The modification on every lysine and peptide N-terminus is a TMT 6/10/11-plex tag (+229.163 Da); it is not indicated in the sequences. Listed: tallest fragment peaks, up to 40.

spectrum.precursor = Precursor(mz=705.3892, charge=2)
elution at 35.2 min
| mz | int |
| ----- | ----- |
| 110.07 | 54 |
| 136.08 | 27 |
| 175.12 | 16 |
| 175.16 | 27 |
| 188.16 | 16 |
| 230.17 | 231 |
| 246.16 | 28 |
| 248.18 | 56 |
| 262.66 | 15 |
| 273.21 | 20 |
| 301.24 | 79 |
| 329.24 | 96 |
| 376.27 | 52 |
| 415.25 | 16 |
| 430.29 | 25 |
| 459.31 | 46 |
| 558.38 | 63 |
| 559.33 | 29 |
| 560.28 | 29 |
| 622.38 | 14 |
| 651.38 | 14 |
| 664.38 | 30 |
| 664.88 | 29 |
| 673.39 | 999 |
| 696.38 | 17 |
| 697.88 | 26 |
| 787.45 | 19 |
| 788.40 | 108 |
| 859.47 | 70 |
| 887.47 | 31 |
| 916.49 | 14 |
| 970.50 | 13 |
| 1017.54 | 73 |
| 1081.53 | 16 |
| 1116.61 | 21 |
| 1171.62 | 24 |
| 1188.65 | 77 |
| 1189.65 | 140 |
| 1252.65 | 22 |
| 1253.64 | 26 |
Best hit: VTENDVM[+15.9949]K
Probability: 0.99
Alternatives: none found
Elemental formula: C54[13C]8H106N12[15N]2O20S | Calculated monoisotopic mass: 1408.7638 Da | Cleavages seen: 6 of 7 | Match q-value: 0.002 | Species: Plasmodium falciparum | Precursor neutral mass: 1408.764 Da | Order taken from the database: N4-D5
Interpreted peaks: 230.17 (whole tag), 301.24 (a1), 329.24 (b1), 376.27 (y1), 430.29 (b2), 459.31 (y2-CH4SO), 558.38 (y3-CH4SO), 559.33 (b3), 622.38 (y3), 673.39 (parent-CH4SO^2), 696.38 (parent-H2O^2), 787.45 (y5-CH4SO), 788.40 (b5), 859.47 (a6), 887.47 (b6), 916.49 (y6-CH4SO), 970.50 (b7-CH4SO), 1017.54 (y7-CH4SO), 1081.53 (y7)

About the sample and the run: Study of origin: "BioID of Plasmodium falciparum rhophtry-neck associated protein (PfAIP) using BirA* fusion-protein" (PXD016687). Organism: Plasmodium falciparum. The sample: material: schizont-infected erythrocytes; genotype: PfAIP-2xFKBP-GFP with mCherry-FRB-BirA* ligase; extract: streptavidin enrichment of biotinylated proteins; method: TMT labelling, nanoLC-MS/MS Q Exactive Plus, positive DDA; mixed samples: rapalog-treated and untreated. Protein digestion was performed with trypsin.